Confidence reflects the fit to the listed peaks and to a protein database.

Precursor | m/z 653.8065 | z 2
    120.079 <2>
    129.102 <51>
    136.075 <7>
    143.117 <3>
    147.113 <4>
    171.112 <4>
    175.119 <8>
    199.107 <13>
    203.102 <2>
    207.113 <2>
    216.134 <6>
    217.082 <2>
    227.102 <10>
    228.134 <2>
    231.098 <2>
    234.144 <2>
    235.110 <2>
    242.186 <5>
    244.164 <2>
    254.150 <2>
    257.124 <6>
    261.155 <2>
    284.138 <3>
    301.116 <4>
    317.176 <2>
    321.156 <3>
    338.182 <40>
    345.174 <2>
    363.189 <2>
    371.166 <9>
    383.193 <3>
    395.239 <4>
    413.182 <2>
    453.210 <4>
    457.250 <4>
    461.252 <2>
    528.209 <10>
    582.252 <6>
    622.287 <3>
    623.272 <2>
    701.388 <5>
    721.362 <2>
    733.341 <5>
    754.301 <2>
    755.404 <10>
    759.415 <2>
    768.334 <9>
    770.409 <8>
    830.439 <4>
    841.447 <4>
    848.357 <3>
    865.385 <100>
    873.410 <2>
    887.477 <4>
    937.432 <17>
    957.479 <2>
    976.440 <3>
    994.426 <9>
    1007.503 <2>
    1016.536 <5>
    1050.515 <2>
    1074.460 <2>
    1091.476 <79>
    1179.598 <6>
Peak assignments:
865.385	y6+
1091.476	y8+
338.182	y2+
199.107	b2-NH3+
227.102	PE internal
528.209	PWED internal
768.334	y5+
994.426	y7+
175.119	y1+
136.075	Imm-Y
216.134	b2+
582.252	y4+
453.210	y3+
321.156	y2-NH3+
284.138	PW internal
848.357	y6-NH3+
1074.460	y8-NH3+
754.301	PEPWED internal
363.189	b6++
413.182	EPW internal
Likeliest peptide: SKPEPWEDYR
Est. probability: 0.99
Mods: none | Error: -0.4 ppm | Intensity explained: 60% | Bonds covered: 8 of 9 | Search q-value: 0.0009 | Protein: NADH dehydrogenase [ubiquinone] 1 alpha subcomplex subunit 4 (g.17200, A0A1B6H085) | Measured neutral mass: 1305.598 Da
Probably mixed in: GGAAISEVC[+57.0215]VESK/2 at m/z 653.82, with y1+ 147.113, y2+ 234.144, b4+ 257.124, y5+ 622.287, y8+ 937.432, y9+ 1050.515

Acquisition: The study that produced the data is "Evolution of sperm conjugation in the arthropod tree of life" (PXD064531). enzyme=trypsin. Measurements were performed with Orbitrap Fusion Lumos as the instrument.